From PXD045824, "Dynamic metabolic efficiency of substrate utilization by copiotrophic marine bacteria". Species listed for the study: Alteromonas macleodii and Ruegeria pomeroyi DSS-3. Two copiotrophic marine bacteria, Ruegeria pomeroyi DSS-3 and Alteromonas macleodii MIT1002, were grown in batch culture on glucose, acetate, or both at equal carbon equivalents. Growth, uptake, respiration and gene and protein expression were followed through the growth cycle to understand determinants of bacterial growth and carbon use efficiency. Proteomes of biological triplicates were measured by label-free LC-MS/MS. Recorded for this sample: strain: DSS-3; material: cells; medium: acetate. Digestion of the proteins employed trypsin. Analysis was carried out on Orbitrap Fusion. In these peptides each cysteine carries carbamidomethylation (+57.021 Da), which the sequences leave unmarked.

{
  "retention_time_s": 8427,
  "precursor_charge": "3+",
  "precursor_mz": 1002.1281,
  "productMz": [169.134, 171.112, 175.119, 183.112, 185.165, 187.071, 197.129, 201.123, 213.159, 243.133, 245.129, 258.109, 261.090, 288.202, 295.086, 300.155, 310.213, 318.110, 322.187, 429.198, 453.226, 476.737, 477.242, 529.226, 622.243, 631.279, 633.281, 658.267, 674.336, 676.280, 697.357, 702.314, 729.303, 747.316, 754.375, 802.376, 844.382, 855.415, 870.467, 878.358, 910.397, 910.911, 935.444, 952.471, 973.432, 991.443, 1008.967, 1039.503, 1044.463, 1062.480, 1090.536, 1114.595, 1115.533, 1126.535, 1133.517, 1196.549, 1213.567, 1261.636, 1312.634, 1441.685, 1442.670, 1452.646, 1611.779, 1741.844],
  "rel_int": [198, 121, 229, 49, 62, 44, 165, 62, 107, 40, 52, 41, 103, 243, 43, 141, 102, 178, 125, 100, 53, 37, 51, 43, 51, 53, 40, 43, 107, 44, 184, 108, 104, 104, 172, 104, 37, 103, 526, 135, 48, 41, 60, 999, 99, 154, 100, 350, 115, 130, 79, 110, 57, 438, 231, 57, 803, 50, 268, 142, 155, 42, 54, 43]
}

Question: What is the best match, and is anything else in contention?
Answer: AGSTETEAMLAAMEGLEVSSSPTGPFMFR [99%]

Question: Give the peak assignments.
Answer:
  175.12 y1
  322.19 y2
  453.23 y3
  697.36 y5
  754.38 y6
  855.42 y7
  952.47 y8
  476.74 y8²⁺
  1039.50 y9
  1126.54 y10
  1213.57 y11
  1312.63 y12
  1441.69 y13
  1611.78 y15
  676.28 b7
  747.32 b8
  878.36 b9
  991.44 b10
  1062.48 b11
  1133.52 b12
  935.44 y8-NH3
  1196.55 y11-NH3
  529.23 b6-H2O
  658.27 b7-H2O
  729.30 b8-H2O
  973.43 b10-H2O
  1044.46 b11-H2O
  171.11 GL internal
  187.07 EG internal
  243.13 LE internal
  245.13 PF internal
  261.09 ME internal
  300.16 EGL internal
  318.11 MEG internal
  429.20 EGLE internal

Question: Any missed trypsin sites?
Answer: It has none.